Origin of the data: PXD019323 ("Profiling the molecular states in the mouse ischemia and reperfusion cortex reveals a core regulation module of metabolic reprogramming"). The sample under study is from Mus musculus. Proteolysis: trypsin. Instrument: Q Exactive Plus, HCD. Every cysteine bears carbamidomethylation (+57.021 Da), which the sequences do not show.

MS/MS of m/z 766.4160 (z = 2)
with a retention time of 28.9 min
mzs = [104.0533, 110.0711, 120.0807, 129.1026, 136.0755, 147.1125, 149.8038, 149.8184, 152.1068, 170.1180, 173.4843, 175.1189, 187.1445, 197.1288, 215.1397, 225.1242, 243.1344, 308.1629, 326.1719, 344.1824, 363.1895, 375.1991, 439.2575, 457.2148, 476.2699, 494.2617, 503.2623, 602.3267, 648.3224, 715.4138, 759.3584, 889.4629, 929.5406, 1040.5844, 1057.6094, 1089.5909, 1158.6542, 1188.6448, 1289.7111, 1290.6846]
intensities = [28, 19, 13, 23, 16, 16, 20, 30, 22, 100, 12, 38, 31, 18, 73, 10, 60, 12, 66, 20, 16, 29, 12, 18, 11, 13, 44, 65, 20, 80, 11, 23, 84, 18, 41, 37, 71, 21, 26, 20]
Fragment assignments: 104.0533 -> imm M, 175.1189 -> y1, 215.1397 -> a2, 225.1242 -> b2-H2O, 243.1344 -> b2, 375.1991 -> y3, 457.2148 -> b4-H2O, 503.2623 -> y4, 602.3267 -> y5, 715.4138 -> y6, 929.5406 -> y7, 1040.5844 -> y8-NH3, 1057.6094 -> y8, 1158.6542 -> y9, 1289.7111 -> y10
Candidates:
- ELMTQK(+86.04)LVQAER (prob. 90%)
Monoisotopic mass: 1530.8076 Da; Mass error: +6.4 ppm; Matched intensity: 53%; Bond coverage: 9 of 11; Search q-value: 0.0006; Protein's organism: Mus musculus; Precursor neutral mass: 1530.817 Da; Residues whose order the peaks leave open: E1-L2, A10-E11